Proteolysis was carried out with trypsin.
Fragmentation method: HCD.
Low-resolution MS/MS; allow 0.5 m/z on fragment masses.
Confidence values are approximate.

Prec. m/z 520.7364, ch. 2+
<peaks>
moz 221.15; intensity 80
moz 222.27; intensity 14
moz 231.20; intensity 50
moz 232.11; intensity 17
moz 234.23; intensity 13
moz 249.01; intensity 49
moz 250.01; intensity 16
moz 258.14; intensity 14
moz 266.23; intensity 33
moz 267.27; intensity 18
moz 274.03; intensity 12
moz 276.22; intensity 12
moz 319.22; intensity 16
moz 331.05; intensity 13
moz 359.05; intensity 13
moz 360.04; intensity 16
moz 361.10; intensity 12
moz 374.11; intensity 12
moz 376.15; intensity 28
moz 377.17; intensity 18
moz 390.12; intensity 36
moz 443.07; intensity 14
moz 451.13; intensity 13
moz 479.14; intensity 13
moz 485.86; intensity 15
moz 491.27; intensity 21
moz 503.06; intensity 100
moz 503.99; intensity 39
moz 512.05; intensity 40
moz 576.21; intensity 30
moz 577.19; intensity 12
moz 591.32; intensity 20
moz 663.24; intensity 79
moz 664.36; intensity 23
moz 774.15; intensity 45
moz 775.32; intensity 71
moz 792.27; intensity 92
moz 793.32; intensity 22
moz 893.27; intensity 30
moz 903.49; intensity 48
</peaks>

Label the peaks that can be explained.
232.11 y2 +GR, 390.12 y4 +GT, 576.21 y6 +GE, 663.24 y7 +S, 792.27 y8 +E, 893.27 y9 +T, 249.01 b2 +FT, 360.04 b3-H2O, 221.15 a2, 512.05 precursor-H2O 2+, 577.19 y6 isotope, 664.36 y7 isotope, 793.32 y8 isotope

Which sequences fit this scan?
FTESGEGTGR (99%)

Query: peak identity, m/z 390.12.
Ion: y4. m/z: 390.12. Corresponds to the last 4 residues (GTGR), charge 1+.

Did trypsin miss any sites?
No, none.